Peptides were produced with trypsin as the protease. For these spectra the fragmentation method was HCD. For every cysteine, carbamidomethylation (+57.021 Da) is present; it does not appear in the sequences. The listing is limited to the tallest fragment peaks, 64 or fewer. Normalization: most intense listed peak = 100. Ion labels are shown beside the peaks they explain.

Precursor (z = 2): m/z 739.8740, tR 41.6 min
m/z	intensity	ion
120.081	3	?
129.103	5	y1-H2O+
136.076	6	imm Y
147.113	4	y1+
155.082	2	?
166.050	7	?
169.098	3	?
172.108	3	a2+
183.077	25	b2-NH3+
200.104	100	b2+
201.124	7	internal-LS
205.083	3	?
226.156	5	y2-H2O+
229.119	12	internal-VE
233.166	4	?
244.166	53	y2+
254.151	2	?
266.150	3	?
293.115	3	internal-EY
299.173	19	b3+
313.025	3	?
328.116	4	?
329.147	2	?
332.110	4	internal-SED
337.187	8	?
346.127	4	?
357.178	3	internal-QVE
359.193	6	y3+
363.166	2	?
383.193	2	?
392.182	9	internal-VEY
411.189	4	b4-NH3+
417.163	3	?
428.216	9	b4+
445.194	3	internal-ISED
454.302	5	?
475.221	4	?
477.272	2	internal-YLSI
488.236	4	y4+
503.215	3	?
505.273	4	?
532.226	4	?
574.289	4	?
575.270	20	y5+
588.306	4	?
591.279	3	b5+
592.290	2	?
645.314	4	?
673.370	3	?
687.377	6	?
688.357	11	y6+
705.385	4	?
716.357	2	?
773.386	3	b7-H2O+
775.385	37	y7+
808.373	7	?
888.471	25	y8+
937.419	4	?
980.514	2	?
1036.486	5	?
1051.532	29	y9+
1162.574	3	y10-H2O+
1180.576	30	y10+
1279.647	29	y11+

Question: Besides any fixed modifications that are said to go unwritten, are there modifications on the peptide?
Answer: None to report.

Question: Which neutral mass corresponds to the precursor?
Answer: Computed: 1477.733 Da. Method: (m/z − 1.00728) × 2.

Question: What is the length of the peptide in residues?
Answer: 13 amino acid residues.

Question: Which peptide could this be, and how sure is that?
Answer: AQVEYLSISEDPK
Chance of being right: 0.99

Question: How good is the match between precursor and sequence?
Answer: theoretical_mz=739.8723; error=+2.3 ppm.

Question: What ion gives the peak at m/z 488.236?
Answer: Identity of m/z 488.236: y4+ - the last 4 residues (EDPK), charge 1+.

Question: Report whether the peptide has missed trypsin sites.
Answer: No site was missed.

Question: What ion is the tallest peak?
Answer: Peak at m/z 200.104, assigned b2+: the first 2 residues (AQ), charge 1+.